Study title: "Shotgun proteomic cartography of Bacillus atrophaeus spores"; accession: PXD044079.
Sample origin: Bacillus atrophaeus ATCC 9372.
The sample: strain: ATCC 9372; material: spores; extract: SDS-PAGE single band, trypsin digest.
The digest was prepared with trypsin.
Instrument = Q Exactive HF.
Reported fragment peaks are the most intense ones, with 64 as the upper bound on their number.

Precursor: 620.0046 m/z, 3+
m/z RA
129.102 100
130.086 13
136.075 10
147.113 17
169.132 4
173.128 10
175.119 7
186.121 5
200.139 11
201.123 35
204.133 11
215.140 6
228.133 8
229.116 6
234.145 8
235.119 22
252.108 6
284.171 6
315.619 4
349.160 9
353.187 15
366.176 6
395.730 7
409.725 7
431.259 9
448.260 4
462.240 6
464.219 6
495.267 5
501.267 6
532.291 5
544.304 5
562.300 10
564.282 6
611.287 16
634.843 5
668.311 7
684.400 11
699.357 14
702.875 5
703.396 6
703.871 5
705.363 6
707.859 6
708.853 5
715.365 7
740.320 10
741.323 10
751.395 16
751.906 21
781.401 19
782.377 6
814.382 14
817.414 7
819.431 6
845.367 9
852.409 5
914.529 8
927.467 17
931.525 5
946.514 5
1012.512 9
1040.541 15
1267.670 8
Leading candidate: DIKPHNILIDHMGNIK [very high, 99%]
Formula: C82H136N24O23S | Theoretical neutral mass: 1856.9931 Da | Error: -0.6 ppm | Cleavages seen: 12 of 15 | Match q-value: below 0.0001 | Source protein: non-specific serine/threonine protein kinase (BATR1942_05680, A0ABM5LW62) | Position in protein: 134-149 | Organism: Bacillus atrophaeus | Neutral mass: 1856.992 Da
Assigned peaks:
ion	m/z
y1-H2O	129.10
y1-NH3	130.09
y1	147.11
a2	201.12
b2	229.12
internal PHN	349.16
b6++	353.19
internal IDH	366.18
b7++	409.73
y4	431.26
internal PHNI	462.24
y13+++	501.27
y5	562.30
y6	699.36
y12++	702.88
b6	705.36
y13++	751.40
y7	814.38
y8	927.47
b8	931.53
y9	1040.54
y11	1267.67